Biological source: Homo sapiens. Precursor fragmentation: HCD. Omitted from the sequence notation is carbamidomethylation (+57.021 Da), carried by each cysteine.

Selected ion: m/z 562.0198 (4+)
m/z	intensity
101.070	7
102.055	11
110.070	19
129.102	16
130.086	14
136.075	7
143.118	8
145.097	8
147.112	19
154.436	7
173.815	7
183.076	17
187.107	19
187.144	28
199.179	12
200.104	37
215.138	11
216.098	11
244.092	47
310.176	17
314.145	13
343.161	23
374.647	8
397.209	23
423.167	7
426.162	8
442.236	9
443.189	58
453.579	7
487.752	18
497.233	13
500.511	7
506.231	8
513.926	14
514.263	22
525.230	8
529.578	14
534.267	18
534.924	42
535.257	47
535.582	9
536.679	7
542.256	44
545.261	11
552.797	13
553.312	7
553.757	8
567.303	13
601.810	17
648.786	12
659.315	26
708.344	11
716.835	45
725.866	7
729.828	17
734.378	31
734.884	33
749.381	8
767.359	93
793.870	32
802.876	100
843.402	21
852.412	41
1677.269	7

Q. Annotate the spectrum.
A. 101.07 imm. Q | 102.06 imm. E | 110.07 imm. H | 129.10 y1-H2O+ | 130.09 y1-NH3+ | 136.08 imm. Y | 147.11 y1+ | 183.08 b2-NH3+ | 200.10 b2+ | 216.10 internal-NE-CO | 244.09 internal-NE | 310.18 y2+ | 314.15 b3+ | 343.16 internal-NEV | 397.21 y3+ | 426.16 b4-NH3+ | 443.19 b4+ | 487.75 y7++ | 514.26 a5+ | 525.23 b5-NH3+ | 534.27 y4+ | 535.58 y13+++ | 542.26 b5+ | 545.26 y8++ | 601.81 y9++ | 659.32 y10++ | 716.84 y11++ | 767.36 y12++ | 793.87 y13-H2O++ | 802.88 y13++ | 843.40 y14-H2O++ | 852.41 y14++

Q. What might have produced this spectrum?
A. AQNEVVATDDLDFRHHSYK - near certain, 99%